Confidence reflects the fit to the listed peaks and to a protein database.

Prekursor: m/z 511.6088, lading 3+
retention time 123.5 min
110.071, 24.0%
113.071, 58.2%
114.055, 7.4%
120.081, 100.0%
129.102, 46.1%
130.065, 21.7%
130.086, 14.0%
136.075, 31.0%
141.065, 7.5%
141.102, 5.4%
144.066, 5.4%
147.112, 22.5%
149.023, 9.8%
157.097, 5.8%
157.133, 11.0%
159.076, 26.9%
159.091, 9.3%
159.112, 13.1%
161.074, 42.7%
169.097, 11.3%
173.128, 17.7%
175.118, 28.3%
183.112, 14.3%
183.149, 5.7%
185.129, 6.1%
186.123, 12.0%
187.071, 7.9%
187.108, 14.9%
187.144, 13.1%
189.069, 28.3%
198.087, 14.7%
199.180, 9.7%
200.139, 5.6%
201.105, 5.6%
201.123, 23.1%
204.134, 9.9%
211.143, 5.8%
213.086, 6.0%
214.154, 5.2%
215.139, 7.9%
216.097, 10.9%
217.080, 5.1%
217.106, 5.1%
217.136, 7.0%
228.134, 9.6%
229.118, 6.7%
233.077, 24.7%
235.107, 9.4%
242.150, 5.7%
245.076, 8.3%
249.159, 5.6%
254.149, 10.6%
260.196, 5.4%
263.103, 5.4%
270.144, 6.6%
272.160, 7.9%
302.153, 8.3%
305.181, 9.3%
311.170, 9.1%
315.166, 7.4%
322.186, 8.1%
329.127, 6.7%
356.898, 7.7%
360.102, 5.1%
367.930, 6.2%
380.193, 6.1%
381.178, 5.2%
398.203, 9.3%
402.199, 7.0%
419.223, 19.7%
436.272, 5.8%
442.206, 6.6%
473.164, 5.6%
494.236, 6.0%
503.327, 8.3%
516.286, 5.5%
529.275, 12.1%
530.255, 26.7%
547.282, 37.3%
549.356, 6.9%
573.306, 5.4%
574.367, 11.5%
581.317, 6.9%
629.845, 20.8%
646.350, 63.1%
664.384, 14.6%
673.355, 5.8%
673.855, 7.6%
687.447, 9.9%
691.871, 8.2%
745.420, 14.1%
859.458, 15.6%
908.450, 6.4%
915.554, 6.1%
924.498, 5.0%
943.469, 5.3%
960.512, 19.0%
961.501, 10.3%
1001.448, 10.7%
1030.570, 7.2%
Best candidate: GMLSAITNVVQNTGK
Match confidence: 85%
Alternatives: GMLSALTNVVQNTGK 10%
PTMs: none; Elemental formula: C64H113N19O22S; Calculated mass: 1531.8028 Da; Precursor error: +1.1 ppm; Share of listed intensity explained: 34%; Precursor neutral mass: 1531.805 Da; Residues the ladder does not order: G1-M2, S4-I6
Explained peaks (best match): 129.102 -> y1-18, 130.086 -> y1-17, 147.112 -> y1, 161.074 -> a2, 186.123 -> y2-18, 187.108 -> y2-17, 189.069 -> b2, 204.134 -> y2, 254.149 -> int(LSA-18), 272.160 -> int(LSA), 302.153 -> b3, 305.181 -> y3, 315.166 -> y6-17^2+, 402.199 -> y4-17, 419.223 -> y4, 442.206 -> b5-18, 529.275 -> y5-18, 530.255 -> y5-17, 547.282 -> y5, 573.306 -> b6, 646.350 -> y6, 745.420 -> y7, 859.458 -> y8, 960.512 -> y9

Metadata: Species in the dataset: Homo sapiens and Mus musculus. Digest: trypsin. MS used: Q Exactive.